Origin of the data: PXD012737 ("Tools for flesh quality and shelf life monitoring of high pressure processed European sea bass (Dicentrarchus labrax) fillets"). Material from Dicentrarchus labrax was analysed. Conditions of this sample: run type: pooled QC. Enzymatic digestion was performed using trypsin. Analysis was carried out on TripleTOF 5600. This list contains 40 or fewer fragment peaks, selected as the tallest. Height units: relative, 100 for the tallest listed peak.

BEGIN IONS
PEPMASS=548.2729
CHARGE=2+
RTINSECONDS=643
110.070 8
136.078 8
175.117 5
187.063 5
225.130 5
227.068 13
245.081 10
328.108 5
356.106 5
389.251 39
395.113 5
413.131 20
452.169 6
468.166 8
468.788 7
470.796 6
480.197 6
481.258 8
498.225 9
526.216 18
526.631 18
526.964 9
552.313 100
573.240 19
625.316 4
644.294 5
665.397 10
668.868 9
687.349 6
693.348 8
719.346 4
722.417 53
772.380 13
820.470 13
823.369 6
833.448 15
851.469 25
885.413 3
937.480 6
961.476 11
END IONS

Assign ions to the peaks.
y1 +R (175.117) | y3 +TL (389.251) | y4 +Y (552.313) | y5 +L (665.397) | y6 +G (722.417) | y7 +E (851.469) | y7-H2O (833.448) | b2-H2O (227.068) | b3-H2O (356.106) | b4-H2O (413.131) | b5-H2O (526.216) | immonium Y (136.078)

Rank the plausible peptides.
EDEGLYTLR (probable)

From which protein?
Myomesin-1 (MYOM1, E6ZJ46), residues 400 to 408; it is shared, with other genes numbering 1.

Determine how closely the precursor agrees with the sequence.
From the calculated m/z, 548.2695, an error of +6.2 ppm follows.

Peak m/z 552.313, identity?
The signal at m/z 552.313 is annotated y4: the last 4 residues (YTLR), charge 1+.